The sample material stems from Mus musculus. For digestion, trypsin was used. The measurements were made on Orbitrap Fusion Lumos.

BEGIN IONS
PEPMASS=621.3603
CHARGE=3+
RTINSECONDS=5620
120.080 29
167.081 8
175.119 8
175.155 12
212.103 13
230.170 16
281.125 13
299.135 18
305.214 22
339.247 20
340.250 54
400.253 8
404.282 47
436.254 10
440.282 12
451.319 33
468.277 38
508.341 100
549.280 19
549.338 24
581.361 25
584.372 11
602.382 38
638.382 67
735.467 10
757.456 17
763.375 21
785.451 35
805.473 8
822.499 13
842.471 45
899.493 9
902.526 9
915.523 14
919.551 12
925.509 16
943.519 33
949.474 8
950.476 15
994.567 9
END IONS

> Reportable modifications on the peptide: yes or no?
Yes, this peptide has a TMTpro tag on the N-terminus and a TMTpro tag on K12.

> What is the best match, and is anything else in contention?
1. (tmtpro)-YLGFGTPSNLGK(tmtpro) [99%]

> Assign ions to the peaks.
F immonium at 120.080; internal PSN-H2O at 281.125; internal PSN at 299.135; whole tag at 305.214; a1 at 440.282; y1 at 451.319; b1 at 468.277; y2 at 508.341; b2 at 581.361; b3 at 638.382; y4 at 735.467; a4 at 757.456; b4 at 785.451; y5-NH3 at 805.473; y5 at 822.499; b5 at 842.471; y6-NH3 at 902.526; a6 at 915.523; y6 at 919.551; b6-H2O at 925.509; b6 at 943.519
Probably mixed in: (tmtpro)-VPTPNVSVVDLTC(cam)R/3 at m/z 621.01, with y1 at 175.119; y4 at 549.280; b3 at 602.382; y6 at 763.375; y8 at 949.474